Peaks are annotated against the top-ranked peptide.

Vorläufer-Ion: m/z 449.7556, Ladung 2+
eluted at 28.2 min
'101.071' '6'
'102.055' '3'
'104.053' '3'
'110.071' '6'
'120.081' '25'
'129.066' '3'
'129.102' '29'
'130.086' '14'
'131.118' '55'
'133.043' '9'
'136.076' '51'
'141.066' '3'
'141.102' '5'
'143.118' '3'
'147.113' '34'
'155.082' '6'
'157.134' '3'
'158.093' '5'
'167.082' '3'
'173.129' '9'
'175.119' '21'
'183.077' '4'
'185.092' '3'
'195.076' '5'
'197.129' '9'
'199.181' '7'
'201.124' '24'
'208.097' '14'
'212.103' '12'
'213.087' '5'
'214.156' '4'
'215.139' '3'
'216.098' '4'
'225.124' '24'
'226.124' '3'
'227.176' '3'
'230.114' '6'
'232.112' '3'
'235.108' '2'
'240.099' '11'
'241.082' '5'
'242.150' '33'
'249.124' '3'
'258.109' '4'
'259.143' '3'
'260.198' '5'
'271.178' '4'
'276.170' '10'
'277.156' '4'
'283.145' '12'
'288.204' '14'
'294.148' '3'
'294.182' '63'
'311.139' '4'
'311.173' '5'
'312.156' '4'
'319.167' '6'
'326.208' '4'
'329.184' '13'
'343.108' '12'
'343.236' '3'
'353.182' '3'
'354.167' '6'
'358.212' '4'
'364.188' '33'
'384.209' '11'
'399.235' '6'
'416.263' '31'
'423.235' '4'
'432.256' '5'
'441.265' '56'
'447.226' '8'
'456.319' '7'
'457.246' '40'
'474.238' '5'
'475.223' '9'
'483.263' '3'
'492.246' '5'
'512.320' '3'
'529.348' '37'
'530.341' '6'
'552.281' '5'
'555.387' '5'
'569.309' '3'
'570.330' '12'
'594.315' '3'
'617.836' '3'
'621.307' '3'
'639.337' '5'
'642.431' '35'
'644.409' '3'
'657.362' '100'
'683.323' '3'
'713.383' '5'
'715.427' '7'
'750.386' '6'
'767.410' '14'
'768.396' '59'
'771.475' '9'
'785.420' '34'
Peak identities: 147.11 is y1 +K; 294.18 is y2 +F; 457.25 is y3 +Y; 570.33 is y4 +L; 657.36 is y5 +S; 785.42 is y6 +Q; 242.15 is b2 +LQ; 329.18 is b3 +S; 129.10 is y1-H2O; 130.09 is y1-NH3; 276.17 is y2-H2O; 277.16 is y2-NH3; 767.41 is y6-H2O; 768.40 is y6-NH3; 384.21 is y6-H2O++; 225.12 is b2-NH3; 311.17 is b3-H2O; 312.16 is b3-NH3; 214.16 is a2; 173.13 is internal SL-CO; 201.12 is internal SL; 216.10 is internal QS; 283.15 is internal YF-CO; 311.14 is internal YF; 364.19 is internal SLY; 492.25 is internal QSLY; 101.07 is imm. Q; 120.08 is imm. F; 136.08 is imm. Y
Top hit: LQSLYFK (99%)
PTMs: none; Formula: C44H67N9O11; Mass error: +0.7 ppm; Explained intensity: 55%; Bonds covered: 6 of 6; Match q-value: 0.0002; Protein match: Disheveled-associated activator of morphogenesis 1 (DAAM1, Q9Y4D1); Position in protein: 774-780; Stretches of unproven order: none

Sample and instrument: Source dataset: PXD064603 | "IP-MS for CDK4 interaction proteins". Source species: Homo sapiens. Experimental condition: strain: HEK-293T; material: cells; genotype: Flag empty vector; treatment: anti-Flag immunoprecipitation; time: 48 h after transfection; extract: Flag M2-agarose pull-down, SDS-PAGE. Digestion was done with trypsin. Mass spectrometer: Orbitrap Fusion Lumos. Fragmentation method: HCD.